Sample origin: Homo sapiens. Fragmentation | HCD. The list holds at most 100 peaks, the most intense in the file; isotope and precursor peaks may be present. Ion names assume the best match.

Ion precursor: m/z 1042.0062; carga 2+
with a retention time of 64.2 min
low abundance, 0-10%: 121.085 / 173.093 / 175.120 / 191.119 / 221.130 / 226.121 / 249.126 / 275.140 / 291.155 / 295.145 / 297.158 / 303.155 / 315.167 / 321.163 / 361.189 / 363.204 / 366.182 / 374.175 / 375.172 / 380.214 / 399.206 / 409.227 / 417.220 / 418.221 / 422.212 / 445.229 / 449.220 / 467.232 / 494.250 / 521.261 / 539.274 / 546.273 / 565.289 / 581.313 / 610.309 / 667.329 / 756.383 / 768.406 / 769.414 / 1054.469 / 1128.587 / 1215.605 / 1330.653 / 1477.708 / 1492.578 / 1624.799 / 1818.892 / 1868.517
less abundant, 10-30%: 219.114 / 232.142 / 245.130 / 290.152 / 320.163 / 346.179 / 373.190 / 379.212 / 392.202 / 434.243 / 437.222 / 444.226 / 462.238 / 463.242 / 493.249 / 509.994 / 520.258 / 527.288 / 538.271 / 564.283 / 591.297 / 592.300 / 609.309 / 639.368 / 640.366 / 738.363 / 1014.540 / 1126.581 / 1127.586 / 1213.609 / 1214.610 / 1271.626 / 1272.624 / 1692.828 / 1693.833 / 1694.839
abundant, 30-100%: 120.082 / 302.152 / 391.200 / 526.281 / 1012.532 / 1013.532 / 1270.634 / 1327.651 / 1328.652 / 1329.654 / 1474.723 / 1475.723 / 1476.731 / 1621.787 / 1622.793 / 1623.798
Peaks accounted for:
175.12,y1 +R
232.14,y2 +G
379.21,y3 +F
526.28,y4 +F
639.37,y5 +I
768.41,y6 +E
1012.53,y8 +PF
1126.58,y9 +N
1213.61,y10 +S
1270.63,y11 +G
1327.65,y12 +G
1474.72,y13 +F
1621.79,y14 +F
1692.83,y15 +A
173.09,b2 +AT
320.16,b3 +F
391.20,b4 +A
462.24,b5 +A
609.31,b6 +F
756.38,b7 +F
302.15,b3-H2O
373.19,b4-H2O
444.23,b5-H2O
591.30,b6-H2O
738.36,b7-H2O
1054.47,b11-NH3
363.20,a4
434.24,a5
581.31,a6
191.12,internal FA-CO
219.11,internal FA
221.13,internal TF-CO
245.13,internal PF
249.13,internal TF
290.15,internal FAA
295.15,internal FF
366.18,internal AFF
374.18,internal PFE
437.22,internal FAAF
120.08,imm F
121.09,imm F+i
291.16,internal FAA+i
303.16,b3-H2O+i
321.16,b3+i
380.21,y3+i
392.20,b4+i
445.23,b5-H2O+i
463.24,b5+i
527.29,y4+i
592.30,b6-H2O+i
610.31,b6+i
640.37,y5+i
769.41,y6+i
1013.53,y8+i
1014.54,y8+2i
1127.59,y9+i
1128.59,y9+2i
1214.61,y10+i
1215.61,y10+2i
1328.65,y12+i
1329.65,y12+2i
1330.65,y12+3i
1475.72,y13+i
1476.73,y13+2i
1622.79,y14+i
1623.80,y14+2i
1624.80,y14+3i
1693.83,y15+i
1694.84,y15+2i
Best hit: ATFAAFFGGSNPFEIFFGR (prob. 0.99)
Modifications: none | Molecular formula: C102H135N23O25 | Species: Homo sapiens | Precursor neutral mass: 2081.998 Da | Order not fixed by the main ion series: A1-T2, P12-F13